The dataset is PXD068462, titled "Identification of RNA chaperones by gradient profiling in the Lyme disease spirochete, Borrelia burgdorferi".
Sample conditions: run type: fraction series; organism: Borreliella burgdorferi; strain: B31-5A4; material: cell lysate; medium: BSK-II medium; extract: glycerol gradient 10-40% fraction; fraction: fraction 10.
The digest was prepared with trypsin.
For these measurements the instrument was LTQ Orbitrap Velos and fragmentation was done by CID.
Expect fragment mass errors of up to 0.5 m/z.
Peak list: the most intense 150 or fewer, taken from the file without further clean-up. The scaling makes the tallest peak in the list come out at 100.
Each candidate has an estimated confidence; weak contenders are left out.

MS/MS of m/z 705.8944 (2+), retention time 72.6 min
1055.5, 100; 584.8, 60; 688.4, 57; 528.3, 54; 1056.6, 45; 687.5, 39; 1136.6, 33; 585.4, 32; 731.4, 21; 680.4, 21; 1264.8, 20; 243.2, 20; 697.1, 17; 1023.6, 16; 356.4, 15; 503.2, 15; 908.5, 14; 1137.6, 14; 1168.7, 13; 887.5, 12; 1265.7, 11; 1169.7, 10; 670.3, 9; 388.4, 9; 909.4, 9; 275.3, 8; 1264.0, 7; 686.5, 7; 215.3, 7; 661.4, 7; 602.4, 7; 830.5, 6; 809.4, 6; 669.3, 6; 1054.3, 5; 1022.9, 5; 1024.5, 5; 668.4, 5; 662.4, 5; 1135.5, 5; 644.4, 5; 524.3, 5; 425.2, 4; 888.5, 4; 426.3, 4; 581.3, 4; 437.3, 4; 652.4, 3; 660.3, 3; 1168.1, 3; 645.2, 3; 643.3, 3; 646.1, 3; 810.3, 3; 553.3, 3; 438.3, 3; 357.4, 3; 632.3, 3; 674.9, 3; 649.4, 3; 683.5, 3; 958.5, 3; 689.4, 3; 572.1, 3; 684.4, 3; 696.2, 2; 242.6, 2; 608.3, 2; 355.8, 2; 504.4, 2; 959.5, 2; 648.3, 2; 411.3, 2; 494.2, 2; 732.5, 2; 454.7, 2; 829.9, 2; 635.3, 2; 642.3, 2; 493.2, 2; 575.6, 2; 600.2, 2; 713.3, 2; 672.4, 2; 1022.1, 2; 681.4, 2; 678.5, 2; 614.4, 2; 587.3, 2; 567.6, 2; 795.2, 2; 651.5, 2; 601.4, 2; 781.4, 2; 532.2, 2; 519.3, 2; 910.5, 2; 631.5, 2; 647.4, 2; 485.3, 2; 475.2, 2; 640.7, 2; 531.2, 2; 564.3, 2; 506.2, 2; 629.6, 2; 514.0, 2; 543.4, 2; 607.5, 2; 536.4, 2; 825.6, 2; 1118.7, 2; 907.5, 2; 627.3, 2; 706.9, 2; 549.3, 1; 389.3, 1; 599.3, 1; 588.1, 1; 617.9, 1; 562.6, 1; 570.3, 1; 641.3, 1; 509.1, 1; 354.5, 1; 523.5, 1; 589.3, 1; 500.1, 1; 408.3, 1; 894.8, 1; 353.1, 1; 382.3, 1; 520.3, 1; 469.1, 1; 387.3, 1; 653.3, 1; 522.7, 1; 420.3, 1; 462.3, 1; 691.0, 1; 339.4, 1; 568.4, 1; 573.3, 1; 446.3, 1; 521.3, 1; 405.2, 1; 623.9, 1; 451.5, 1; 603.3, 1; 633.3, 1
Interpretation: LELPAGVEVDIKQ
How sure: confident, 99%
Mods: none
Molecular formula: C63H107N15O21
Calculated mass: 1409.7766 Da
Precursor mass error: -1.7 ppm
Measured neutral mass: 1409.774 Da
Peaks accounted for: b2 243.2; y2 275.3; b3 356.4; b3 M+1 357.4; y3 388.4; y3 M+1 389.3; y4 503.2; b5 524.3; y10²⁺ 528.3; a6 553.3; b6 581.3; y11²⁺ 584.8; y5 602.4; y5 M+1 603.3; y12²⁺ 649.4; a7 652.4; b7 680.4; b7 M+1 681.4; precursor-H2O²⁺ 697.1; y6 731.4; y6 M+1 732.5; b8 809.4; b8 M+1 810.3; y7 830.5; y8 887.5; y8 M+1 888.5; b9 908.5; b9 M+1 909.4; y9 958.5; b10 1023.6; b10 M+1 1024.5; y10 1055.5; y10 M+1 1056.6; b11 1136.6; b11 M+1 1137.6; y11 1168.7; y11 M+1 1169.7; b12 1264.8; b12 M+1 1265.7